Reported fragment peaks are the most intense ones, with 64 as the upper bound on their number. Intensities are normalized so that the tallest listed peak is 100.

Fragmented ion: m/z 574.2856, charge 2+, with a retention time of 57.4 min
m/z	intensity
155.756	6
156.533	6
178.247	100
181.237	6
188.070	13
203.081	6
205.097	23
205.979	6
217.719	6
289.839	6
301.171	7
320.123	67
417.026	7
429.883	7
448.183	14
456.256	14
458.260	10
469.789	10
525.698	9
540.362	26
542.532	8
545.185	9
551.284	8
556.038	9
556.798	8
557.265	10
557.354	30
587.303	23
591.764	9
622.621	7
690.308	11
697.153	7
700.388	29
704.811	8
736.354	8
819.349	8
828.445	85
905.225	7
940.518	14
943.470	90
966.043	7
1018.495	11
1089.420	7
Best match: KSIEELQDW (prob. 0.99)
Molecular formula: C51H78N12O18 | Calculated monoisotopic mass: 1146.5557 Da | Explained intensity: 47% | Cleavages seen: 6 of 8 | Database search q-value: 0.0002 | Organism: Homo sapiens | Measured neutral mass: 1146.557 Da
Peak labels: 205.097 [y1], 320.123 [y2], 448.183 [y3], 458.260 [b4], 587.303 [b5], 690.308 [y5], 700.388 [b6], 819.349 [y6], 828.445 [b7], 943.470 [b8]

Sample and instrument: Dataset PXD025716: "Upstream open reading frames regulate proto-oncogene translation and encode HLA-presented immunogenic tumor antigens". The specimen is from Homo sapiens. Sample conditions: material: CD34-enriched hematopoietic progenitor cells from mobilized blood; clinical group: benign (no hematological malignancy); extract: HLA class I peptides (W6/32 immunoaffinity); method: nano-LC-MS/MS, Orbitrap Fusion Lumos, CID, positive. The analysis was done without digesting the sample with a protease. Fragmented by CID.